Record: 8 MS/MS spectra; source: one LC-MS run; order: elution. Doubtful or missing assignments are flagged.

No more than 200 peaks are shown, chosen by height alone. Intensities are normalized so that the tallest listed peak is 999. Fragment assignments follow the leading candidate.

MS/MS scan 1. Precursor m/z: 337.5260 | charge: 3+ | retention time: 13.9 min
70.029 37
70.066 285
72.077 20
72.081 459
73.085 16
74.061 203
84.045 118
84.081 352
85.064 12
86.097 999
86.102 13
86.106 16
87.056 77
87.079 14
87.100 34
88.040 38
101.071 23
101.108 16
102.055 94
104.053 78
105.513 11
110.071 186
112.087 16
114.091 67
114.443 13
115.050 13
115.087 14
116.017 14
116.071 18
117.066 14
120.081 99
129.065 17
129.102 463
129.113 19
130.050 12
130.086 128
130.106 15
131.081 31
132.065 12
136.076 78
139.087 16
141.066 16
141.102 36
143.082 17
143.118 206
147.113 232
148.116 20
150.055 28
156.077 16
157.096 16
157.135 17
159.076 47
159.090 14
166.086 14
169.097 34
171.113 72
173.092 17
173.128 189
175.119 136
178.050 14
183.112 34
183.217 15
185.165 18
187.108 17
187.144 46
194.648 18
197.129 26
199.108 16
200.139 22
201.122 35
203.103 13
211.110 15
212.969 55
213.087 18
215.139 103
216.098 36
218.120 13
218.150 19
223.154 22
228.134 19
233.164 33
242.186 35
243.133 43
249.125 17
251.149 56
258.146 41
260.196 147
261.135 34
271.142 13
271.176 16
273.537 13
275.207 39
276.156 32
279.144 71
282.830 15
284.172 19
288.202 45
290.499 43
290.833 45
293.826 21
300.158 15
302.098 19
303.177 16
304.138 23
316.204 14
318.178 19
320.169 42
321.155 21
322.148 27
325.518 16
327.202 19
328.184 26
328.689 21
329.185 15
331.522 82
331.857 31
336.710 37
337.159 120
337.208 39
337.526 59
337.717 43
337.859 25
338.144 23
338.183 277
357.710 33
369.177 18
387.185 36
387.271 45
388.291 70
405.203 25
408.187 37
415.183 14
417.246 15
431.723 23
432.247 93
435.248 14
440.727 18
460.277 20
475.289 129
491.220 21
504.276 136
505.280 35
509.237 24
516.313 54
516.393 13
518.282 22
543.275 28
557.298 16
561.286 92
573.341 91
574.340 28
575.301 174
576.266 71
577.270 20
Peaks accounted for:
147.113,y1
74.061,y1 2+
275.207,y2
388.291,y3
194.648,y3 2+
435.248,y7 2+
290.499,y7 3+
279.144,b2
408.187,b3
509.237,b4
129.102,y1-H2O
130.086,y1-NH3
357.710,y6-H2O 2+
261.135,b2-H2O
491.220,b4-H2O
114.091,a1
251.149,a2
331.522,precursor-H2O 3+
337.526,precursor 3+
84.045,immonium E-H2O
84.081,immonium K-NH3
86.097,immonium L/I
87.056,immonium N
101.108,immonium K
102.055,immonium E
110.071,immonium H
148.116,y1 isotope
290.833,y7 3+ isotope
331.857,precursor-H2O 3+ isotope
337.859,precursor 3+ isotope
Call: (+27.99)-IHETNLKK, 35%

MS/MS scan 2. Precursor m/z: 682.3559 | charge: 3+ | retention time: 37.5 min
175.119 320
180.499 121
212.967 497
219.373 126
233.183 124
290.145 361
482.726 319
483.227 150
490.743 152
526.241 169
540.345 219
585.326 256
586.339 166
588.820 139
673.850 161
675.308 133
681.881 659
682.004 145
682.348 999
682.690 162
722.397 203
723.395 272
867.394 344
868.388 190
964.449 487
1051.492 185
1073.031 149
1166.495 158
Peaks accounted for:
175.119,y1
290.145,y2
867.394,y7
964.449,y8
482.726,y8 2+
1051.492,y9
526.241,y9 2+
1166.495,y10
540.345,b5
675.308,internal PPVHED
483.227,y8 2+ isotope
Call: KVQLAPLQDSPPVHEDDR with an M+1 precursor, 90%
Backbone bonds with an ion: 7 of 17

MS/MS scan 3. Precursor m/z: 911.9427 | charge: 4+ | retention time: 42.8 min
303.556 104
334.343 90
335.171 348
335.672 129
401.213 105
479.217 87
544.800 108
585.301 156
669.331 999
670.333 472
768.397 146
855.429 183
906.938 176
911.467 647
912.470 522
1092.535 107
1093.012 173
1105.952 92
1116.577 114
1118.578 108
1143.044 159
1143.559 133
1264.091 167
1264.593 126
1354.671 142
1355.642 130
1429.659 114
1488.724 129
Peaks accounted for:
401.213,y3
669.331,y6
335.171,y6 2+
768.397,y7
855.429,y8
1354.671,y13
906.938,y17 2+
1092.535,y21 2+
1143.044,y22 2+
1264.091,y24 2+
585.301,b6
1116.577,b11
1429.659,b28-NH3 2+
335.672,y6 2+ isotope
670.333,y6 isotope
1264.593,y24 2+ isotope
Call: KNADGVTLM(+15.99)GINQTGDQASQN(+0.98)KPSSDLSVPGNPER with an M+2 precursor, 60%; else KNADGVTLM(+15.99)GINQTGDQASQ(+0.98)NKPSSDLSVPGNPER with an M+2 precursor, 15%; else KNADGVTLM(+15.99)GINQTGDQASQNKPSSDLSVPGNPER with an M+3 precursor, 10%

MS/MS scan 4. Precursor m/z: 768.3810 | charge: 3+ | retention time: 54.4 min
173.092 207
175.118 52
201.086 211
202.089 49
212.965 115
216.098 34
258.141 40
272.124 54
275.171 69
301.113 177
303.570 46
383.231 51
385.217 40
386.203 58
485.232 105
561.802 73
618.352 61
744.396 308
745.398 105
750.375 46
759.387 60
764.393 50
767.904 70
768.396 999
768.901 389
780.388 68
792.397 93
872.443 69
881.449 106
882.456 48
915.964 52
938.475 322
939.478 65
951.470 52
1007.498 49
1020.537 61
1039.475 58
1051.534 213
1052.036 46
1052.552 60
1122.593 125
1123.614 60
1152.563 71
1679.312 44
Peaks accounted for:
275.171,y3
915.964,y15 2+
951.470,y16 2+
1051.534,y18 2+
201.086,b2
272.124,b3
258.141,y3-NH3
1007.498,y17-NH3 2+
173.092,a2
202.089,b2 isotope
1052.036,y18 2+ isotope
Call: AEAEAM(+15.99)YQIKYEELQTLAGK with an M+1 precursor, 85%
Backbone bonds with an ion: 5 of 19

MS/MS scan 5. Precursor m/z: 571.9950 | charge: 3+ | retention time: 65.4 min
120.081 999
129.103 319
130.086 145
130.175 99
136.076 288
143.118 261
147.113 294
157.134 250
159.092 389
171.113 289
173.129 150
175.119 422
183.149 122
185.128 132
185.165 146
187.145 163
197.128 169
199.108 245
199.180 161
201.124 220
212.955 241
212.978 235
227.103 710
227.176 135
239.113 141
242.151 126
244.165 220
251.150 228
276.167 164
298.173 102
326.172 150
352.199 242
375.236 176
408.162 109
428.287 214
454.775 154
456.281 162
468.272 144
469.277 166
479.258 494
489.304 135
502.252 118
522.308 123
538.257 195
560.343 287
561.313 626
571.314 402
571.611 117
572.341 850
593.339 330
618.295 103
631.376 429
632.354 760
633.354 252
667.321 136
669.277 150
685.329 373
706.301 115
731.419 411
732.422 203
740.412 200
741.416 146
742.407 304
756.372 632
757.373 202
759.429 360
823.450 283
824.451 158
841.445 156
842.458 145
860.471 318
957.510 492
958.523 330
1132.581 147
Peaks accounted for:
147.113,y1
489.304,y5
560.343,y6
631.376,y7
759.429,y8
251.150,b2
522.308,b5
593.339,b6
740.412,b7
841.445,b8
129.103,y1-H2O
130.086,y1-NH3
201.124,y4-NH3 2+
742.407,y8-NH3
823.450,b8-H2O
120.081,immonium F
741.416,b7 isotope
824.451,b8-H2O isotope
Call: HISIAAFTIQAAAGTLK with an M+1 precursor, 99%
Backbone bonds with an ion: 10 of 16

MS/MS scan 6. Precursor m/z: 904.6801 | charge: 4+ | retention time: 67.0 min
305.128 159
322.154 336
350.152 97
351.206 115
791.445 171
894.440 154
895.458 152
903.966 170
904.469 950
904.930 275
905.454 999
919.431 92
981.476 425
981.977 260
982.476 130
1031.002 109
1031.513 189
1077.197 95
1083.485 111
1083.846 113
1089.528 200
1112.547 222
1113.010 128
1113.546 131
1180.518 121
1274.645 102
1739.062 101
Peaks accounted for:
351.206,y3
1274.645,y12
894.440,y16 2+
981.476,y18 2+
1031.002,y19 2+
1112.547,y20 2+
350.152,b2
322.154,a2
981.977,y18 2+ isotope
982.476,y18 2+ 2nd isotope
1031.513,y19 2+ isotope
Call: WYN(+0.98)GTNNKDTPVYVSSPTWENHNGVFIAAGFK with an M+1 precursor, 40%; else WYNGTN(+0.98)NKDTPVYVSSPTWENHNGVFIAAGFK with an M+1 precursor, 5%; else WYNGTNN(+0.98)KDTPVYVSSPTWENHNGVFIAAGFK with an M+1 precursor, 5%

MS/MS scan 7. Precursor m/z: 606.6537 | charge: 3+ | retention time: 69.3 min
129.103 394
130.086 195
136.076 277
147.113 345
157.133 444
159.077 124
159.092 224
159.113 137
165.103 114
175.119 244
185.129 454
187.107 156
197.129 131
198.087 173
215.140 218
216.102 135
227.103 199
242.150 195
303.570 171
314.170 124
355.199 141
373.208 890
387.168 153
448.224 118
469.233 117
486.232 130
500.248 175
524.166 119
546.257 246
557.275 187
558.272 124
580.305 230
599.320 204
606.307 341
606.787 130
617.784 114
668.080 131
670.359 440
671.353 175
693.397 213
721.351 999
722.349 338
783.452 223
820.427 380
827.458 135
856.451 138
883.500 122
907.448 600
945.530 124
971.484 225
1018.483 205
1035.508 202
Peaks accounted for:
147.113,y1
373.208,y3
187.107,y3 2+
721.351,y6
820.427,y7
907.448,y8
1035.508,y9
185.129,b2
314.170,b3
500.248,b4
599.320,b5
670.359,b6
783.452,b7
129.103,y1-H2O
130.086,y1-NH3
355.199,y3-H2O
546.257,y4-NH3
1018.483,y9-NH3
157.133,a2
159.077,internal SA
227.103,internal PE
242.150,internal IQ
387.168,internal AEW
486.232,internal AEWV
159.092,immonium W
722.349,y6 isotope
Call: LAEWVAIQSVSAW(+3.99)PEK, 90%
Precursor mass error: +1.8 ppm; Backbone bonds with an ion: 11 of 15

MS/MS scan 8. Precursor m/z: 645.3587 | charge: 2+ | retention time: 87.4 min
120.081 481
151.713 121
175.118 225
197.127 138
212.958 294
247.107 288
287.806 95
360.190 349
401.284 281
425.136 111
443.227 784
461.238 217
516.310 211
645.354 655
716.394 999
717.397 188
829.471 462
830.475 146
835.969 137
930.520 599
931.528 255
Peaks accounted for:
175.118,y1
401.284,y3
516.310,y4
716.394,y6
829.471,y7
930.520,y8
247.107,b2
360.190,b3
461.238,b4
443.227,b4-H2O
645.354,precursor 2+
120.081,immonium F
717.397,y6 isotope
830.475,y7 isotope
931.528,y8 isotope
Call: (+27.99)-AFLTLAEDILR, 90%
Precursor mass error: +0.1 ppm; Backbone bonds with an ion: 7 of 10

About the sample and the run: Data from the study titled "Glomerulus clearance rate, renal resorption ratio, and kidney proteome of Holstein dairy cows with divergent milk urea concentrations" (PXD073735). The biological material was derived from Bos taurus. Recorded for this sample: strain: German Holstein; material: kidney cortex and medulla; medium: total mixed ration, 15% crude protein. Enzyme used for proteolysis: trypsin. Instrument used: Q Exactive HF.